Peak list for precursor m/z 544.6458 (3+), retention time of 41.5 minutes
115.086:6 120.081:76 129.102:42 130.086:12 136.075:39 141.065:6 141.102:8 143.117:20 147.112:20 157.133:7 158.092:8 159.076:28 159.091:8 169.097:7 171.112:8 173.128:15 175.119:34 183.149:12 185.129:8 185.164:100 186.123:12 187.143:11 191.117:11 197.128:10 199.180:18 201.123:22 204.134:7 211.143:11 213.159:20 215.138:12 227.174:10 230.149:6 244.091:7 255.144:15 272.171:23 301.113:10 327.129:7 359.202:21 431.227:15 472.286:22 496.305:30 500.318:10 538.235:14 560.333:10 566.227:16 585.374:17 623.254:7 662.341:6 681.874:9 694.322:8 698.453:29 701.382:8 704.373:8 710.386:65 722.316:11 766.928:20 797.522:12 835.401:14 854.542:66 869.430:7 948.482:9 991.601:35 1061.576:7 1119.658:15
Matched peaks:
175.119: y1
272.171: y2
359.202: y3
472.286: y4
585.374: y5
698.453: y6
797.522: y7
854.542: y8
991.601: y9
496.305: y9++
1119.658: y11
560.333: y11++
681.874: y13++
710.386: y14++
766.928: y15++
213.159: b2
835.401: b9
158.092: y1-NH3
255.144: y2-NH3
701.382: y14-H2O++
185.164: a2
143.117: LG-CO internal
171.112: LG internal
173.128: LS-CO internal
199.180: LI-CO internal
201.123: LS internal
227.174: LI internal
244.091: GE(cam) internal
301.113: GGE(cam) internal
First choice: VLGGE(cam)GAHGVLILSPR
Conf.: medium

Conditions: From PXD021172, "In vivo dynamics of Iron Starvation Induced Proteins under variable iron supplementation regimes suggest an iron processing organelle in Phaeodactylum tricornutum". Taxon: Phaeodactylum tricornutum. Sample conditions: material: cells. Digest: trypsin. The instrument was Q Exactive Plus.